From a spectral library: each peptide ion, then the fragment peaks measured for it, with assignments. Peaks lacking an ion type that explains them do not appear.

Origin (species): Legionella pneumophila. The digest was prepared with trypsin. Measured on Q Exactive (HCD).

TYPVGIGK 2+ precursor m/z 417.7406
129.1023:7 y1-18
130.0863:3 y1-17
136.0757:17 Imm-Y
147.1127:4 y1
169.1335:10 internal PV-28
186.1236:2 y2-18
187.1077:1 y2-17
197.1284:6 internal PV
204.1342:8 y2
237.1232:100 a2
254.1498:12 internal PVG
265.1181:7 b2
285.6839:20 y6^2+
317.2180:4 y3
367.2336:10 internal PVGI
374.2395:20 y4
424.2553:2 internal PVGIG
473.3081:8 y5
570.3608:52 y6
733.4268:1 y7
Assignment confidence: high, 99%